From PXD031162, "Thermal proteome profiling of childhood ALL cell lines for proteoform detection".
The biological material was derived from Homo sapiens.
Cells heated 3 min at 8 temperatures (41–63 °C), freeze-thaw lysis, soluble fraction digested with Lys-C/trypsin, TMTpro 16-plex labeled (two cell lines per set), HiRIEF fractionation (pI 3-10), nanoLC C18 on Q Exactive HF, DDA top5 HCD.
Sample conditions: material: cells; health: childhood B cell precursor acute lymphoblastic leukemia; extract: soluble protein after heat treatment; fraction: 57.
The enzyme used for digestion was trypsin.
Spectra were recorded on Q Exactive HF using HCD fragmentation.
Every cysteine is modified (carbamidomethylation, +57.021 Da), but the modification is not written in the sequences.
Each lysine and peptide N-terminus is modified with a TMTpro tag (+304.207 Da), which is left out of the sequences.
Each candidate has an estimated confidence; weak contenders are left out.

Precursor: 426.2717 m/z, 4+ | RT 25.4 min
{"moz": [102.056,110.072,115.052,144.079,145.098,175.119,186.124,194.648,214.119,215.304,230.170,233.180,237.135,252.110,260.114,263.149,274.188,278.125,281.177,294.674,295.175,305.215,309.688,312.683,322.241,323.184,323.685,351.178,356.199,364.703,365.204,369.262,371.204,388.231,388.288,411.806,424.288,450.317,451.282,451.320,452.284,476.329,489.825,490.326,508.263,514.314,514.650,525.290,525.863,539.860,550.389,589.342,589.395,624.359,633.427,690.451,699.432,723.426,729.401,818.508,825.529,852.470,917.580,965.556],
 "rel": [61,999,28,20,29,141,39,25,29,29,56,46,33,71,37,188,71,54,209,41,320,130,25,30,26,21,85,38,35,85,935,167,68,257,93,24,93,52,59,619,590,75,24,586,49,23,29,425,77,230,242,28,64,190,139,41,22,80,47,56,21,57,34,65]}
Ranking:
1) KLEVVHNVR	high
Theoretical neutral mass: 1701.0547 Da | Mass error: +1.8 ppm | Explained intensity: 48% | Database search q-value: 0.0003 | Source protein: Leucine-rich repeat-containing protein 14B (LRRC14B, A6NHZ5) | Position in protein: 215-223 | Organism: Homo sapiens | Neutral mass: 1701.058 Da | Order taken from the database: none
Assignments:
- immonium E, 102.056
- immonium H, 110.072
- y1, 175.119
- internal-NV-CO, 186.124
- internal-NV, 214.119
- internal-VH, 237.135
- internal-HN, 252.110
- y4^2, 263.149
- y2, 274.188
- tag ion, 305.215
- y5^2, 312.683
- internal-VHN, 351.178
- b1^2, 369.262
- y3-NH3, 371.204
- y3, 388.231
- b3^2, 490.326
- y4-NH3, 508.263
- y4, 525.290
- b4^2, 539.860
- b5^2, 589.395
- y5, 624.359
- y6, 723.426
- y7, 852.470
- y8, 965.556